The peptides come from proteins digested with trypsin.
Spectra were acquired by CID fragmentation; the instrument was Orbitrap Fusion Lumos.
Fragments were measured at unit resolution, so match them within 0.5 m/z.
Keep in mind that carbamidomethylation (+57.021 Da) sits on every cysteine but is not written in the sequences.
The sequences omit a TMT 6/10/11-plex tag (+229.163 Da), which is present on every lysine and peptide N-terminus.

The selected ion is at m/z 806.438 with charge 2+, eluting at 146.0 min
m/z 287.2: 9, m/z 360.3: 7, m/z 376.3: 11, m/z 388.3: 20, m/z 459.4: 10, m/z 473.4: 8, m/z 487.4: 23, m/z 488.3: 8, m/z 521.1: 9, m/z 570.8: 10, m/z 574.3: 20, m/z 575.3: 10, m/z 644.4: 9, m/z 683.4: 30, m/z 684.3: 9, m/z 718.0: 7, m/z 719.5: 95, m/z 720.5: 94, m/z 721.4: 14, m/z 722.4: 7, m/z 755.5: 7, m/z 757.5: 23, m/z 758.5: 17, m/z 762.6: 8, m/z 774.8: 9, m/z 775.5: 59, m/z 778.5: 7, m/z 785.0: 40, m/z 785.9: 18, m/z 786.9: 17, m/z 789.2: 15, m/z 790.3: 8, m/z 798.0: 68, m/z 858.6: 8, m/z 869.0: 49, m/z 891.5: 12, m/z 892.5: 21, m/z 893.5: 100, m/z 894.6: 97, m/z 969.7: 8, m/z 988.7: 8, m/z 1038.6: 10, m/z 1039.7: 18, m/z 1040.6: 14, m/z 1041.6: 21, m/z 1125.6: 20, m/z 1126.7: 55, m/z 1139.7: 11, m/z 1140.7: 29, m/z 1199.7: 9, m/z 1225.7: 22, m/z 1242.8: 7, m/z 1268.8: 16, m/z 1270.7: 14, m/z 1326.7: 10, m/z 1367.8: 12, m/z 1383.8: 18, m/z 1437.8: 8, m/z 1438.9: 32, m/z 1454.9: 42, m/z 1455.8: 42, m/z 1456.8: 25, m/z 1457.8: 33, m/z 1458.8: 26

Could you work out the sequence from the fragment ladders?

Converting the precursor at m/z 806.438 (2+) to neutral mass gives 1610.861 Da.

Reading from the C-terminal end, the y series starts at water plus a proton (19.018):
y ion 473.4: +454.4 = a gap that may be K(+229.16) + P (this step gives no order)
y ion 719.5: +246.1 = a gap that may be D + M, or F + V, or M(+15.99) + V (this step gives no order)
y ion 891.5: +172.0 = a gap that may be A + T, or D + G (this step gives no order)
y ion 1038.6: +147.1 = F
y ion 1125.6: +87.0 = S
The whole peptide (MH+) lies 486.3 above the last y ion, matching a gap that may be A + W, or C(+57.02) + P, or E + Q, or R + T, after taking off the terminal +229.16 (this step gives no order)

b ions read from the N-terminal end; the starting point is a proton (1.007):
b1 287.2: +286.2 = G with the terminal +229.16
b2 388.3: +101.1 = T
b3 487.4: +99.1 = V
b4 574.3: +86.9 = S
b5 721.4: +147.1 = F
b6 778.5: +57.1 = G
b7 893.5: +115.0 = D
b8 1040.6: +147.1 = F
b9 1139.7: +99.1 = V
b ion 1437.8: +298.1 = a gap of unknown composition
Delta mass, final b ion to full peptide (MH+ minus water): 156.1 = R

That gives GTVSFGDFV<gap 298.1>R; these steps do not settle the rest.

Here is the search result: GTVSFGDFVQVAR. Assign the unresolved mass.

298.1 Da is QVA, whose residues add up to 298.164.
Total: 1610.862 Da calculated, 1610.861 Da from the precursor.

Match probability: 0.99
Peak labels: 287.2 is b1, 388.3 is b2, 459.4 is a3, 473.4 is y4, 487.4 is b3, 488.3 is b3 isotope, 574.3 is b4, 719.5 is y6, 721.4 is b5, 722.4 is b5 isotope, 778.5 is b6, 891.5 is y8, 893.5 is b7, 1038.6 is y9, 1040.6 is b8, 1125.6 is y10, 1139.7 is b9, 1437.8 is b12